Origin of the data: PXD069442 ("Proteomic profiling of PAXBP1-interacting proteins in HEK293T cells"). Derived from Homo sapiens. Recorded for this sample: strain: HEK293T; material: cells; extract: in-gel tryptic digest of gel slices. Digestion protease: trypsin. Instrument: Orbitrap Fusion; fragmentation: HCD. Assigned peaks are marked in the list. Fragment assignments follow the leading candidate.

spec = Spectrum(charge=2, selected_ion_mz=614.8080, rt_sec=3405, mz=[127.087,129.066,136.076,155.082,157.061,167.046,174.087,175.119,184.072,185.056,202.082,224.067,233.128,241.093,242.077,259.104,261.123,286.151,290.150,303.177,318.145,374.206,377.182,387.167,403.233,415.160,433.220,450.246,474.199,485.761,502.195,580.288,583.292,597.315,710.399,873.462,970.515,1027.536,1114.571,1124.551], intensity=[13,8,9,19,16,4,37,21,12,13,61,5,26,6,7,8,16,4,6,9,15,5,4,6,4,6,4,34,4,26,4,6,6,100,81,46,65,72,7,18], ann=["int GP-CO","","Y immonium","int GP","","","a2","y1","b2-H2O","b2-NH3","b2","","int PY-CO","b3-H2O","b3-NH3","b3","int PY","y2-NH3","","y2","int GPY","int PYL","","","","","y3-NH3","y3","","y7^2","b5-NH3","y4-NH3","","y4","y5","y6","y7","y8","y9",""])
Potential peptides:
1. NSGPYLFFQR [almost certain]
Modified residues: none; Elemental formula: C58H81N15O15; Calculated mass: 1227.6037 Da; Error: -1.8 ppm; Share of listed intensity explained: 89%; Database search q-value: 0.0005; Protein's organism: Homo sapiens; Observed mass: 1227.601 Da; Residues whose order the peaks leave open: none